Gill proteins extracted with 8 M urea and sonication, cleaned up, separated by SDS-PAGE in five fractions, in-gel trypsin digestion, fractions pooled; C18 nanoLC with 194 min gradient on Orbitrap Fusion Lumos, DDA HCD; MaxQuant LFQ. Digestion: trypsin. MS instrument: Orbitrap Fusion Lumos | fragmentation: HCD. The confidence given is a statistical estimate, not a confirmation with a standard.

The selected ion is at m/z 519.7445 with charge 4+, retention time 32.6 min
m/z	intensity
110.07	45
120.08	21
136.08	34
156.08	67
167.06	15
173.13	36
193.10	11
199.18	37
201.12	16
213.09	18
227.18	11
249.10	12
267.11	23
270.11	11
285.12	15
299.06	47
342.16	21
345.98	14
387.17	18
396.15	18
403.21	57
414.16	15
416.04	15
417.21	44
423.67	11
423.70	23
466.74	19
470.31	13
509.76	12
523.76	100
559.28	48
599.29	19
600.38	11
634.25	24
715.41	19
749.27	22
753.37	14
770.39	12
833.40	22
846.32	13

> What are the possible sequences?
SLFHNPHVNALPDGYEEH, firm, 99%

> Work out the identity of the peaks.
b9++ = 523.76 | y1 = 156.08 | b10++ = 559.28 | imm(H) = 110.07 | b7++ = 417.21 | a2 = 173.13 | imm(Y) = 136.08 | y5 = 634.25 | y2-H2O = 267.11 | y6 = 749.27 | b7 = 833.40 | imm(F) = 120.08 | b8++ = 466.74 | b5 = 599.29 | int(PD) = 213.09 | y3-H2O = 396.15 | b2 = 201.12 | y3 = 414.16 | y2 = 285.12 | y7 = 846.32 | int(PDG) = 270.11 | y7++ = 423.67

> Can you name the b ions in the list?
b2, b5, b7, b8, b9 and b10.